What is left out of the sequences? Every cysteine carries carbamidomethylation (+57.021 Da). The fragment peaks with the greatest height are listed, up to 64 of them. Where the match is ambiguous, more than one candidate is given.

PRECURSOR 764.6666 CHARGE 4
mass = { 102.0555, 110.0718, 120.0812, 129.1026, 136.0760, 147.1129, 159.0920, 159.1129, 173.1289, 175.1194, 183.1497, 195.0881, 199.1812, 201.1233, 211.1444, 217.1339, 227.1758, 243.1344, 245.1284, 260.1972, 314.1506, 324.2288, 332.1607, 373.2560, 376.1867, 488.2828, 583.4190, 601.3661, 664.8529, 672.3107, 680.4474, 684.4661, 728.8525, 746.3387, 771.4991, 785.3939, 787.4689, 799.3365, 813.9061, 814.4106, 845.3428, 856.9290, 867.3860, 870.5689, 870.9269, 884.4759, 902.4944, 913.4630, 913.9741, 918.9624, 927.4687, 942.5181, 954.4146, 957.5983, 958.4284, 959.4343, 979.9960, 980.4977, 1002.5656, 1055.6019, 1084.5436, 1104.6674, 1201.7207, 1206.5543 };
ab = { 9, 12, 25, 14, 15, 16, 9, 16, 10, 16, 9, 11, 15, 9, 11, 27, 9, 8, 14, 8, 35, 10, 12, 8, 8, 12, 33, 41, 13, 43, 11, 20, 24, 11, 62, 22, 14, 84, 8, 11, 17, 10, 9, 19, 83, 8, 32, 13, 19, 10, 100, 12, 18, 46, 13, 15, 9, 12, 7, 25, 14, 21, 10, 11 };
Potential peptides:
1) RPWEDDPPNVHIIGNLPFSVSTPLIIK with an M+1 precursor	probable
Modifications: none; Bond coverage: 16 of 26; Order taken from the database: R1-D6, P7-V10, P23-I25
Fragment annotation:
b16 2+	927.4687
b6	799.3365
b15 2+	870.9269
y7	771.4991
y9	957.5983
b11 2+	672.3107
y11 2+	601.3661
int(PFS-H2O)	314.1506
y5	583.4190
int(PF-CO)	217.1339
immonium F	120.0812
b12 2+	728.8525
b13 2+	785.3939
y10	1104.6674
y6	684.4661
y8	870.5689
y1	147.1129
int(II-CO)	199.1812
y1-H2O	129.1026
int(PF)	245.1284
int(PFS)	332.1607
immonium H	110.0718
b14 2+ isotope	814.4106
b10	1206.5543
int(LP)	211.1444
y11	1201.7207
int(PLI)	324.2288
b16-NH3 2+	918.9624
immonium E	102.0555
int(II)	227.1758
int(LP-CO)	183.1497
immonium W	159.0920
b14 2+	813.9061
y2	260.1972

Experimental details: The biological source of the sample is Homo sapiens. Recorded for this sample: material: kidney tissue; method: LC-MS/MS, Q Exactive HF. The enzyme used for digestion was trypsin. Note that fragmentation was by HCD.